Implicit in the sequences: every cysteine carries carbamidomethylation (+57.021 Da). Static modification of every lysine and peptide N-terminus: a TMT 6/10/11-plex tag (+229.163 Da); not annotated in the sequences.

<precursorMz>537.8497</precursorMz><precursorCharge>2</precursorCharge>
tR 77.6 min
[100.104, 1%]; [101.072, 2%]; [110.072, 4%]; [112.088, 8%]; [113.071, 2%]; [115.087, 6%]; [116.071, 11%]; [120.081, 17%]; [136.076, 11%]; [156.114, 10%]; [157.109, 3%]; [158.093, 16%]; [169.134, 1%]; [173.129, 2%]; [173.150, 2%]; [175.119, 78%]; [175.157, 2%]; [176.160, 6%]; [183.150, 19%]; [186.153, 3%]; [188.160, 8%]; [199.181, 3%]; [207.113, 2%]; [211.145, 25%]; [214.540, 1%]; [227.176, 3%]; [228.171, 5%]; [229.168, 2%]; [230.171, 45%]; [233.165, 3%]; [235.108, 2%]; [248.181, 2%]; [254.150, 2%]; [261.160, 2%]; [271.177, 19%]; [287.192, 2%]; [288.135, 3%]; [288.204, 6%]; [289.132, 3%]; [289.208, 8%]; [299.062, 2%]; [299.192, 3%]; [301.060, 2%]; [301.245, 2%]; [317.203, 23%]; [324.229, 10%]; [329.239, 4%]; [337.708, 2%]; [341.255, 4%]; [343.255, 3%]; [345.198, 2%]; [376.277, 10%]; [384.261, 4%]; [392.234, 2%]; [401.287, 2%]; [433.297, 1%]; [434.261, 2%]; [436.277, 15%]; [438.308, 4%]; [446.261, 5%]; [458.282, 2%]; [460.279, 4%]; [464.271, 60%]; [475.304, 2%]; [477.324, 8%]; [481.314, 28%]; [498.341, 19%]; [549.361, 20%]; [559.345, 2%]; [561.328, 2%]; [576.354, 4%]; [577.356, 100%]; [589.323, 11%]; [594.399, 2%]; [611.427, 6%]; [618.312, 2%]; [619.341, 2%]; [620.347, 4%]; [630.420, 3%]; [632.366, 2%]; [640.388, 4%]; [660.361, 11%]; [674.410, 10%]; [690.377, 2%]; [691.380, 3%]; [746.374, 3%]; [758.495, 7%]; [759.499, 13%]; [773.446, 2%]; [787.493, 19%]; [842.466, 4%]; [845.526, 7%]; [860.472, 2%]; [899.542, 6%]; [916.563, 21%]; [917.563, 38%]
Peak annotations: y1 175.119; y2 288.204; y3 401.287; y4 498.341; y5 611.427; y6 758.495; b1 317.203; b2 464.271; b3 577.356; b4 674.410; b5 787.493; y1-18 157.109; y1-17 158.093; y2-17 271.177; y3-17 384.261; y4-17 481.314; y5-17 594.399; b2-18 446.261; b3-18 559.345; a1 289.208; a2 436.277; a3 549.361; a5 759.499; int LP-28 183.150; int LL-28 199.181; int LP 211.145; int LL 227.176; int FL-28 233.165; int FL 261.160; int LPL 324.229; imm. R-17 112.088; imm. F 120.081; intact tag 230.171
Best hit: SFLPLLR
Match confidence: 0.70
Close rivals: SFIPLLR 0.30
Neutral mass: 1073.685 Da

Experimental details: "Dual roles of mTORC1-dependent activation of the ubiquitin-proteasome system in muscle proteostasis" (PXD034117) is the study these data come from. Sample origin: Mus musculus. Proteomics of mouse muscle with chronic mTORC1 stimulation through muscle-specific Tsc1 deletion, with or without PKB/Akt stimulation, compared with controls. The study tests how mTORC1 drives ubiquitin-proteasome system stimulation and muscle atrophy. The sample: material: skeletal muscle. enzyme=trypsin. The mass spectrometer used for acquisition was Q Exactive HF.